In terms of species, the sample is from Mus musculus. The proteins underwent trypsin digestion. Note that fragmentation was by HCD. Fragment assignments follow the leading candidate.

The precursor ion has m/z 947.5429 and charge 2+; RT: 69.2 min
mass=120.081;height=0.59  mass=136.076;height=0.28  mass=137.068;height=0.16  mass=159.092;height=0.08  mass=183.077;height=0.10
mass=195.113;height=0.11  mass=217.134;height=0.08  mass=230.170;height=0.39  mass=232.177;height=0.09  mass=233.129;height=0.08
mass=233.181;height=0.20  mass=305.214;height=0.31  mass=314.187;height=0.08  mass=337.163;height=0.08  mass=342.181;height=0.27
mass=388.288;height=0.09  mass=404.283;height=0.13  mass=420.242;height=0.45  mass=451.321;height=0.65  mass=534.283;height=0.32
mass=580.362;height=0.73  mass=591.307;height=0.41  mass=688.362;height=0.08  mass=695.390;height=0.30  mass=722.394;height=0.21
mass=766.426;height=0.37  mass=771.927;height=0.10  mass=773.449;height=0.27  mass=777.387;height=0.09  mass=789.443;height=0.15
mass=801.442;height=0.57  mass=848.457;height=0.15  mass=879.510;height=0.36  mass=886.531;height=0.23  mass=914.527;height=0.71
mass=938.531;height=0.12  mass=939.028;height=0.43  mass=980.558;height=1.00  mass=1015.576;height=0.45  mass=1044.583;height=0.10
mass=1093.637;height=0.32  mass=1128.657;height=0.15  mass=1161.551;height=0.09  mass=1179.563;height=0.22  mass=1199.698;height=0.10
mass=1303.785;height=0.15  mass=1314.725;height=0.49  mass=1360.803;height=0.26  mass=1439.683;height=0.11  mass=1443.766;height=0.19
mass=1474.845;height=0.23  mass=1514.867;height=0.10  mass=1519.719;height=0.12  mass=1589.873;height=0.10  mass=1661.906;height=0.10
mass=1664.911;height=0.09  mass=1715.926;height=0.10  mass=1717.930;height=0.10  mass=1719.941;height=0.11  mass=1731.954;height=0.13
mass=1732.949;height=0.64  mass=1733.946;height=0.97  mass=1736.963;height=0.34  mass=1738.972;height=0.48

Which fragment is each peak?
y_1 +K[TMTpro] at 451.321 | y_2 +E at 580.362 | y_3 +D at 695.390 | y_4 +A at 766.426 | y_5 +L at 879.510 | y_6 +T at 980.558 | y_7 +I at 1093.637 | y_9 +PL at 1303.785 | y_10 +G at 1360.803 | y_11 +N at 1474.845 | b_1 +[TMTpro]-D at 420.242 | b_2 +N at 534.283 | b_3 +G at 591.307 | b_4 +P at 688.362 | b_5 +L at 801.442 | b_6 +I at 914.527 | b_7 +T at 1015.576 | b_8 +L at 1128.657 | b_9 +A at 1199.698 | b_10 +D at 1314.725 | b_11 +E at 1443.766 | a_5 at 773.449 | a_6 at 886.531 | precursor-H2O 2+ at 938.531 | precursor-NH3 2+ at 939.028 | tag ion at 305.214

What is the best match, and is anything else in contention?
[TMTpro]-DNGPLITLADEK[TMTpro] (confidence 99%)

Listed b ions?
b1, b2, b3, b4, b5, b6, b7, b8, b9, b10 and b11.

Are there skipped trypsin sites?
Zero.

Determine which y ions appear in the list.
y1, y2, y3, y4, y5, y6, y7, y9, y10 and y11.